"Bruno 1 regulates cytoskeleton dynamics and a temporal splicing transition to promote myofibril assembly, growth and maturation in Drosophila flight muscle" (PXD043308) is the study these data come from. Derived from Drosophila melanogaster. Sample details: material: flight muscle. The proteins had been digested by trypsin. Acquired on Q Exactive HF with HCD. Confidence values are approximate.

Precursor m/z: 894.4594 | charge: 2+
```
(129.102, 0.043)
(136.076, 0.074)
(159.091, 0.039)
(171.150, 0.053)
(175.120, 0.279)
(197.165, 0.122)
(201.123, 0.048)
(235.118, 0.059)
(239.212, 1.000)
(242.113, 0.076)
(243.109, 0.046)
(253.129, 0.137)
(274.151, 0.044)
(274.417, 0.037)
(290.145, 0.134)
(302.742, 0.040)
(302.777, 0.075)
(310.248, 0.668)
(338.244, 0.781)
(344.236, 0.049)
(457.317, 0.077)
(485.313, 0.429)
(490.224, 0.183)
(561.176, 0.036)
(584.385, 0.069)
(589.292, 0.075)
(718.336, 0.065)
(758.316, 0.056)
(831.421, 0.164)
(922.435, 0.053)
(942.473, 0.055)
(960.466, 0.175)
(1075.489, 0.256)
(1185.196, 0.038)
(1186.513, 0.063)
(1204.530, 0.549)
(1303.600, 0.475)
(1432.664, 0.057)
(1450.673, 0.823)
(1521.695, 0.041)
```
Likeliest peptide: KLQTLEEDILNNDSR
Chance of being right: 0.85
Runners-up: something unlisted, probability 0.15
PTMs: none | Formula: C74H126N22O29 | Theoretical neutral mass: 1786.9061 Da | Mass error: -1.0 ppm | Share of listed intensity explained: 18% | Bonds covered: 5 of 14 | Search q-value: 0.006 | Source protein: Vacuolar protein sorting 33B (Vps33B, Q9VBR1) | Residues: 378-392 | Taxon: Drosophila melanogaster | Observed mass: 1786.904 Da | Order not shown by the fragments: K1-L5, E7-D8, L10-S14
Assigned peaks:
  175.120 y1
  718.336 y6
  831.421 y7
  1075.489 y9
  1186.513 y10-H2O
  1204.530 y10